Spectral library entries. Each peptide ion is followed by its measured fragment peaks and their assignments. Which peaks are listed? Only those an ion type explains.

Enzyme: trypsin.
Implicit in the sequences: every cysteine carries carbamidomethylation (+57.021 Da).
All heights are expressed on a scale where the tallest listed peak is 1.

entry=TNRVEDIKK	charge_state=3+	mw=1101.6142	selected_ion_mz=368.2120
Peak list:
102.055/0.054 "imm(E)",129.102/1.000 "y1-H2O",130.086/0.198 "y1-NH3",147.113/0.319 "y1",194.649/0.260 "y3^2"
242.186/0.093 "int IK",257.197/0.071 "y2-H2O",271.151/0.052 "int NR",275.207/0.250 "y2",354.187/0.061 "b3-H2O"
372.198/0.101 "b3",388.292/0.165 "y3",444.269/0.078 "y7^2",471.267/0.056 "b4",492.284/0.054 "y8-H2O^2"
499.262/0.049 "int NRVE",500.243/0.083 "int RVED",501.290/0.251 "y8^2",503.317/0.133 "y4",632.361/0.054 "y5"
697.326/0.061 "b6-H2O",698.315/0.055 "b6-NH3",715.337/0.256 "b6"
$$$$
Estimated probability: 99%

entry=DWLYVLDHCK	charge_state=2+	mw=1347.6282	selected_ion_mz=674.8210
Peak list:
110.071/0.103 "imm(H)",129.102/0.155 "y1-H2O",130.086/0.072 "y1-NH3",136.076/0.324 "imm(Y)",147.113/0.095 "y1"
159.091/0.093 "imm(W)",201.123/0.215 "int LD-CO",229.118/0.073 "int LD",249.159/0.101 "int LY-CO",274.118/0.729 "a2"
277.153/0.074 "int LY",284.102/0.240 "b2-H2O",298.097/0.085 "int HC",302.113/1.000 "b2",307.143/0.198 "y2"
415.197/0.260 "b3",444.201/0.340 "y3",559.227/0.159 "y4",672.312/0.328 "y5",771.380/0.362 "y6"
916.432/0.060 "y7-H2O",934.442/0.583 "y7",1047.527/0.297 "y8"
$$$$
Estimated probability: 99%

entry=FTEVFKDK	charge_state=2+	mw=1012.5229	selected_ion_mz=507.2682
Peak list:
120.081/1.000 "imm(F)",129.102/0.498 "y1-H2O",130.086/0.203 "y1-NH3",147.113/0.246 "y1",221.128/0.402 "a2"
229.117/0.081 "int EV",231.098/0.076 "int TE",231.113/0.178 "b2-H2O",249.122/0.095 "b2",262.139/0.081 "y2"
276.170/0.093 "int FK",390.233/0.178 "y3",537.302/0.274 "y4",636.370/0.247 "y5",765.412/0.327 "y6"
866.455/0.196 "y7"
$$$$
Estimated probability: 99%